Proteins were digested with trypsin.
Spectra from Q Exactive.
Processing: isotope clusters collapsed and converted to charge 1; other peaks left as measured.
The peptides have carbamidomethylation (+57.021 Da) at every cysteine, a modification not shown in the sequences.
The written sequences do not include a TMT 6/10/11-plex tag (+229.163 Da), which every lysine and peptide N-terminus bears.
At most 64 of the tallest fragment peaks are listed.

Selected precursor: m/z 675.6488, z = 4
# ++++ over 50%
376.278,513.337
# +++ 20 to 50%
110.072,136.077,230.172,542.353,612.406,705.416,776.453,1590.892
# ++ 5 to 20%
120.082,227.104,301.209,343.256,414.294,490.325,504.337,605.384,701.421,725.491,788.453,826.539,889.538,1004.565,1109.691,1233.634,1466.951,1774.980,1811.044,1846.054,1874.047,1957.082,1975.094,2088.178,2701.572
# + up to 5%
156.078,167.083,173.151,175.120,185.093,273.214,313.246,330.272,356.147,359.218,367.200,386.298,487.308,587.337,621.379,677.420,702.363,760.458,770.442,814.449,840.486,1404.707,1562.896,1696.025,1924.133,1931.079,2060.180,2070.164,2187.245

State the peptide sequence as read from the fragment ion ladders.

Precursor m/z = 675.6488, charge = 4+, neutral mass = 2698.566 Da.

For the y series, read from the C-terminus and start from water plus a proton (19.018):
y1 376.278: +357.260 = K(+229.16)
y2 513.337: +137.059 = H
y3 612.406: +99.069 = V
y4 725.491: +113.085 = L/I
y5 826.539: +101.048 = T
y 1109.691: +283.152 = maybe P + W; order not shown
y 1466.951: +357.260 = K(+229.16)
y 1696.025: +229.074 = maybe D + N; order not shown
y 1811.044: +115.019 = D
y 1924.133: +113.089 = L/I
MH+ - last y ion: 775.44 = residues left unassigned

Stepping through the b ions from the N-terminus, beginning from a proton (1.007):
b1 301.209: +300.202 = A with the terminal +229.16
b2 414.294: +113.085 = L/I
b3 542.353: +128.059 = Q
b4 705.416: +163.063 = Y
b5 776.453: +71.037 = A
b6 889.538: +113.085 = L/I
b7 1004.565: +115.027 = D
b9 1233.634: +229.069 = maybe D + N; order not shown
b10 1590.892: +357.258 = K(+229.16)
b12 1774.980: +184.088 = maybe P + S; order not shown
b13 1874.047: +99.067 = V
b14 1975.094: +101.047 = T
b15 2088.178: +113.084 = L/I
b16 2187.245: +99.067 = V
From the final b ion to the full peptide (MH+, water subtracted): 494.32 = maybe H + K(+229.16); order not shown

Partial sequence: ALQYALD(229.069 Da)K(184.088 Da)VTLVHK. Leu and Ile weigh the same, so both are written L.

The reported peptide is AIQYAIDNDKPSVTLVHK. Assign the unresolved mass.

229.069 Da is ND, whose residues add up to 229.070.
184.088 Da is PS, whose residues add up to 184.085.
Total: 2698.563 Da calculated, 2698.566 Da from the precursor.

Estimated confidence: 99%
What each peak is: imm H (110.07), imm Y (136.08), int(PS-H2O) (167.08), int(PS) (185.09), whole tag (230.17), a1 (273.21), b1 (301.21), y1 (376.28), a2 (386.30), b2 (414.29), y2 (513.34), b3 (542.35), int(NDK) (587.34), y3 (612.41), a4 (677.42), int(DNDK) (702.36), b4 (705.42), y4 (725.49), b5 (776.45), y5 (826.54), b6 (889.54), b7 (1004.57), y8 (1109.69), b9 (1233.63), y9 (1466.95), a10 (1562.90), b10 (1590.89), y11 (1696.03), b12 (1774.98), y12 (1811.04), a13 (1846.05), b13 (1874.05), y13 (1924.13), b14-H2O (1957.08), b14 (1975.09), a15 (2060.18), b15-H2O (2070.16), b15 (2088.18), b16 (2187.25)